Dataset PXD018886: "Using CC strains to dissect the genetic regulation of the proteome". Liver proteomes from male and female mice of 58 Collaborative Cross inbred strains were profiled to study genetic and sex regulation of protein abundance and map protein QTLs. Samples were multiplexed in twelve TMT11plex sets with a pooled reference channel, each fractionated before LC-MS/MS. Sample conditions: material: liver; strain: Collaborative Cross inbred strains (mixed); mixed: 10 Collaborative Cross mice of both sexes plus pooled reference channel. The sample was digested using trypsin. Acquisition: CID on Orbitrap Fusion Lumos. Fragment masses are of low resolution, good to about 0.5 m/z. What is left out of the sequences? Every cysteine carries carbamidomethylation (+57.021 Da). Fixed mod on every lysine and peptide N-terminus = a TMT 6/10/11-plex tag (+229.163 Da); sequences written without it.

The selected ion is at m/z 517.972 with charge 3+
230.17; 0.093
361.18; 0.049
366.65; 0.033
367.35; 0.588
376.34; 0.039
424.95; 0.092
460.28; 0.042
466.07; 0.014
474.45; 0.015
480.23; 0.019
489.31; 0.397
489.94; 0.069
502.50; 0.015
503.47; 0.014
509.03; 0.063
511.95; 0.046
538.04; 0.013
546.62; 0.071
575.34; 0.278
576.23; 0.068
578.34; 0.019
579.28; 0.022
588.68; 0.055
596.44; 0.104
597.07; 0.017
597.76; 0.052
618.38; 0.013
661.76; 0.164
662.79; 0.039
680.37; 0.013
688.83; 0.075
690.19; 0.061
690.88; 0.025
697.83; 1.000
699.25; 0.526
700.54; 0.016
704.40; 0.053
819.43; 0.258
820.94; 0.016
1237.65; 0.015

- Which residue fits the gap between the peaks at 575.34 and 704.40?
  The observed gap, 129.06, agrees with the residue mass of glutamate (E), 129.04.

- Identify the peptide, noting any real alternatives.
  1. MVDEDKK | 0.99

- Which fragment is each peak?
  y2^2+ 367.35, y4^2+ 489.31, b3 575.34, b5 819.43, y6^2+ 596.44, y3^2+ 424.95, b3 13C 576.23, b4 704.40, b1 361.18, b2 460.28, y1 376.34

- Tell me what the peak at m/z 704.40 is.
  m/z 704.40 is assigned as b4, that is, the first 4 residues (MVDE), charge 1+.

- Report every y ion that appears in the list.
  y1, y2, y3, y4 and y6.

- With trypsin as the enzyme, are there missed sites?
  Missed sites: 1, after K6.